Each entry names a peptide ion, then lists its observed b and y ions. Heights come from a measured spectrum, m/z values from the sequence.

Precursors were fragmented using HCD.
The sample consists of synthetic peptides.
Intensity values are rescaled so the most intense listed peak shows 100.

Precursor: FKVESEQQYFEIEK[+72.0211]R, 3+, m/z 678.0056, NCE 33
175.119=33.7 = y1+
276.171=15.2 = b2+
309.184=4.0 = y4++
375.235=39.6 = y2+
375.239=39.6 = b3+
424.711=6.9 = b7++
504.278=51.0 = y3+
504.282=51.0 = b4+
591.314=4.0 = b5+
617.362=53.8 = y4+
720.356=6.1 = b6+
746.404=78.7 = y5+
829.389=4.7 = y12++
829.391=4.7 = b13++
848.415=16.1 = b7+
893.473=100.0 = y6+
976.473=26.3 = b8+
1056.536=40.9 = y7+
1139.537=8.5 = b9+
1184.595=3.9 = y8+

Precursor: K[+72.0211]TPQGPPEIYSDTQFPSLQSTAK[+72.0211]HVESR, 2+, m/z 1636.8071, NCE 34
175.119=23.4 = y1+
262.151=66.8 = y2+
302.171=43.6 = b2+
391.194=63.0 = y3+
490.262=45.1 = y4+
627.321=100.0 = y5+
827.437=51.5 = y6+
898.474=35.5 = y7+
1214.612=32.9 = y10+
1511.781=88.4 = y13+

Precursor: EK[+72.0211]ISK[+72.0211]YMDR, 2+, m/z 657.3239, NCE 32
175.119=45.5 = y1+
290.146=12.0 = y2+
330.166=33.4 = b2+
392.687=1.0 = y5++
421.186=14.7 = y3+
443.250=4.7 = b3+
530.282=0.5 = b4+
584.250=32.9 = y4+
784.366=15.4 = y5+
871.398=100.0 = y6+
984.482=61.2 = y7+
1184.598=0.4 = y8+

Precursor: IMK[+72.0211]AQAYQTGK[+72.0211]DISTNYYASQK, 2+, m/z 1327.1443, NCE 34
147.113=8.6 = y1+
245.132=12.3 = b2+
275.171=11.3 = y2+
362.203=53.0 = y3+
433.241=61.4 = y4+
445.248=100.0 = b3+
516.285=23.9 = b4+
596.304=55.5 = y5+
644.344=16.1 = b5+
715.381=29.6 = b6+
759.367=39.8 = y6+
873.410=29.4 = y7+
878.444=6.9 = b7+
974.458=27.6 = y8+
1061.490=79.0 = y9+
1174.574=29.3 = y10+
1289.601=35.6 = y11+
1489.717=8.2 = y12+
1546.738=28.6 = y13+
1647.786=21.9 = y14+
1938.908=6.8 = y16+

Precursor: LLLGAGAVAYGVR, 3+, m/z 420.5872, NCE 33
175.119=43.9 = y1+
227.175=17.5 = b2+
247.640=3.7 = y4++
274.187=5.4 = y2+
331.209=64.8 = y3+
494.272=80.5 = y4+
525.340=8.2 = b6+
565.309=100.0 = y5+
596.377=10.4 = b7+
664.378=18.6 = y6+
735.415=3.9 = y7+
792.436=12.6 = y8+
863.473=4.0 = y9+
920.495=17.6 = y10+

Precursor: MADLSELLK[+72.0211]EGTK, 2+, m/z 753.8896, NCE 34
147.113=18.0 = y1+
203.085=23.4 = b2+
248.160=3.7 = y2+
305.182=19.3 = y3+
318.112=100.0 = b3+
431.196=3.5 = b4+
434.225=24.8 = y4+
634.341=39.6 = y5+
747.425=32.2 = y6+
860.509=34.9 = y7+
989.551=32.8 = y8+
1076.583=76.4 = y9+
1189.667=15.5 = y10+
1304.694=25.0 = y11+
1375.731=8.8 = y12+

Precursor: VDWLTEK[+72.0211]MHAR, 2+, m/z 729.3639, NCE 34
175.119=25.8 = y1+
215.103=8.6 = b2+
246.156=9.7 = y2+
383.215=11.7 = y3+
401.182=21.0 = b3+
472.735=3.7 = y7++
472.740=3.7 = b7++
514.255=13.3 = y4+
514.266=13.3 = b4+
529.277=3.4 = y8++
622.316=4.5 = y9++
679.830=2.1 = y10++
714.372=21.9 = y5+
843.414=31.7 = y6+
944.462=100.0 = y7+
944.472=100.0 = b7+
1057.546=46.2 = y8+
1212.572=3.2 = b9+
1243.625=7.8 = y9+
1358.652=4.6 = y10+

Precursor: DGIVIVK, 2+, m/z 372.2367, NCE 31
147.113=72.4 = y1+
173.056=14.9 = b2+
229.670=2.6 = y4++
246.181=51.9 = y2+
286.140=28.5 = b3+
286.213=3.5 = y5++
359.265=26.7 = y3+
385.208=6.7 = b4+
458.334=100.0 = y4+
498.292=6.6 = b5+
571.418=17.7 = y5+
597.361=1.4 = b6+
628.439=9.9 = y6+

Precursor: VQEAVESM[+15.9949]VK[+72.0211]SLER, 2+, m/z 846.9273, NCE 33
175.119=38.6 = y1+
228.134=100.0 = b2+
304.162=14.5 = y2+
357.177=53.3 = b3+
417.246=9.1 = y3+
428.214=44.8 = b4+
504.278=50.2 = y4+
519.268=26.6 = y8++
527.282=8.8 = b5+
656.325=5.1 = b6+
704.394=37.5 = y5+
733.364=4.0 = y12++
803.462=37.4 = y6+
950.498=16.3 = y7+
1037.530=58.4 = y8+
1166.572=82.4 = y9+
1189.577=4.1 = b10+
1265.641=40.3 = y10+
1276.609=7.6 = b11+
1336.678=34.7 = y11+
1465.720=45.9 = y12+

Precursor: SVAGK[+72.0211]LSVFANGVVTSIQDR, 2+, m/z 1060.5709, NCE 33
175.119=54.9 = y1+
187.108=16.0 = b2+
258.145=33.8 = b3+
290.146=5.8 = y2+
315.166=6.1 = b4+
418.204=15.1 = y3+
515.282=8.2 = b5+
531.289=5.7 = y4+
618.321=15.4 = y5+
628.366=6.8 = b6+
719.368=28.9 = y6+
818.437=30.7 = y7+
917.505=4.5 = y8+
974.527=29.1 = y9+
1088.569=42.2 = y10+
1159.607=49.1 = y11+
1306.675=100.0 = y12+
1405.743=28.5 = y13+
1492.775=85.7 = y14+
1589.853=3.9 = b16+
1605.859=40.9 = y15+